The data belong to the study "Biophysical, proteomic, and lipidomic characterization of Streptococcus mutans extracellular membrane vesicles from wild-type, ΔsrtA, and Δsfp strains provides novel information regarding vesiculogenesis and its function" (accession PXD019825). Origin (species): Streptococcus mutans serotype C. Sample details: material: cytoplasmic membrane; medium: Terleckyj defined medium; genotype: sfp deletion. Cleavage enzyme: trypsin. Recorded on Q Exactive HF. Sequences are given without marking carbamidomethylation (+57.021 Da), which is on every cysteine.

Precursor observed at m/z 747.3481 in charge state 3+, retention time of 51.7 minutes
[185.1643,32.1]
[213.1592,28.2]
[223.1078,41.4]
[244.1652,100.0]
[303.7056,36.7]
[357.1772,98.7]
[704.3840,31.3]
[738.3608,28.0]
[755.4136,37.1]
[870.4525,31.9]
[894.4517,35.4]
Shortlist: {"AGIDTIAIDDVTGFPEMM(+15.99)DGR": "less likely, 35%", "AGIDTIAIDDVTGFPEM(+15.99)MDGR": "less likely, 25%", "something unlisted": "about even, 40%"}
Too few site-determining ions to place the modification firmly.
Fragment ions, taking the likeliest candidate: 357.1772 b4, 870.4525 b9